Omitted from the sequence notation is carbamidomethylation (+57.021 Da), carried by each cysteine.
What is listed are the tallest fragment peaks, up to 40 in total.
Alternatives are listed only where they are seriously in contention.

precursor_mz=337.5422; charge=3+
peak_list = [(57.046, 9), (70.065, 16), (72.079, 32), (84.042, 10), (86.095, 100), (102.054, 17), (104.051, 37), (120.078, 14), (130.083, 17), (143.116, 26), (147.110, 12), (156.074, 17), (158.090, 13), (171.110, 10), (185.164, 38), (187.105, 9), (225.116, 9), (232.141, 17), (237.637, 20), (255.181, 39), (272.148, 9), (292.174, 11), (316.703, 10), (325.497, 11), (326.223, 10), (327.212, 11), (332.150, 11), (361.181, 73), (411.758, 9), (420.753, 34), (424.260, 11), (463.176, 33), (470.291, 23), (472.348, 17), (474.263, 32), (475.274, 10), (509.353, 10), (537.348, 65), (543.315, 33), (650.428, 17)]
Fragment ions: immonium P at 70.065; immonium V at 72.079; immonium L/I at 86.095; immonium E at 102.054; a2 at 143.116; y1-NH3 at 158.090; b2 at 171.110; y2 at 232.141; y4++ at 237.637; b3 at 327.212; y3 at 361.181; y7-H2O++ at 411.758; y7++ at 420.753; b4 at 424.260; y8++ at 470.291; y4 at 474.263; a5 at 509.353; b5 at 537.348; b6 at 650.428
Candidate sequences:
* AVRPIIEGR | very strong, 99%
Modified residues: none | Chemical formula: C44H79N15O12 | Precursor error: +1.5 ppm | Explained intensity: 59% | Bond coverage: 7 of 8 | Precursor neutral mass: 1009.605 Da | Residues whose order the peaks leave open: G8-R9

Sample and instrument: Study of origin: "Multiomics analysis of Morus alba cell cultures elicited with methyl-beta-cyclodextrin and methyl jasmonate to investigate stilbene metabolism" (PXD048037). The biological material was derived from Morus alba. Morus alba cell suspension cultures were elicited with methyl-beta-cyclodextrin plus methyl jasmonate to study stilbene biosynthesis. Elicited and control cultures were sampled over a time course, and label-free proteomics was run at 24, 48 and 72 hours alongside RNA-seq used to reannotate the genome. Conditions of this sample: material: suspension culture cells; extract: total protein, phenol extraction, tryptic digest. Enzymatic digestion was performed using trypsin. Setup: 6550 iFunnel Q-TOF LC/MS, CID.